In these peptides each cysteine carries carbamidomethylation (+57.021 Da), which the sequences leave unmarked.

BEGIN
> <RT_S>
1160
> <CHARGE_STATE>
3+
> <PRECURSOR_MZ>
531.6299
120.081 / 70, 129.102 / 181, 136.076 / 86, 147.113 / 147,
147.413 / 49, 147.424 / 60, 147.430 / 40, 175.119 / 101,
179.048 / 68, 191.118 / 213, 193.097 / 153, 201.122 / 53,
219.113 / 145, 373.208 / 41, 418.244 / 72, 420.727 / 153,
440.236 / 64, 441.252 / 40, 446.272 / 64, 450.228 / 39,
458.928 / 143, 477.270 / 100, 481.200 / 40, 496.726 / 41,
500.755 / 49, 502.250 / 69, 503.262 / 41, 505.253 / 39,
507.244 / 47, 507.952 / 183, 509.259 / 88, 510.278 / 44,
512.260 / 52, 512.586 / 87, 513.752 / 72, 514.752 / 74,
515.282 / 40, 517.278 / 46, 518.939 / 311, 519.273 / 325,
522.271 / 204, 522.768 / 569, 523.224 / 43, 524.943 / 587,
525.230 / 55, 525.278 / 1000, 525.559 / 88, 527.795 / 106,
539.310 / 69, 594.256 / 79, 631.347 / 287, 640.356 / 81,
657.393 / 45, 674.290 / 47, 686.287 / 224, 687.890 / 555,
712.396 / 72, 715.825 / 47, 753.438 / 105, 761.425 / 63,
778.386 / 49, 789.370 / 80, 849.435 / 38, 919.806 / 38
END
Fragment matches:
| m/z | ion |
|---|---|
| 175.119 | y1 +R |
| 440.236 | y3 +HQ |
| 539.310 | y4 +V |
| 640.356 | y5 +T |
| 753.438 | y6 +L |
| 441.252 | y7^2 +Q |
| 631.347 | y10^2 +SRH |
| 687.890 | y11^2 +I |
| 458.928 | y11^3 |
| 761.425 | y12^2 +F |
| 507.952 | y12^3 |
| 219.113 | b2 +AF |
| 712.396 | b6 |
| 420.727 | b7^2 +Q |
| 477.270 | b8^2 +L |
| 527.795 | b9^2 +T |
| 191.118 | a2 |
| 509.259 | internal SRHQ |
| 120.081 | immonium F |
Putative peptide: AFISRHQLTVHQR - 99%
Calculated mass: 1591.8695 Da | Precursor error: -1.0 ppm | Share of listed intensity explained: 32% | Order not fixed by the main ion series: S4-H6, H11-Q12

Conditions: Dissociation method: HCD. Sample: chemically synthesised peptides.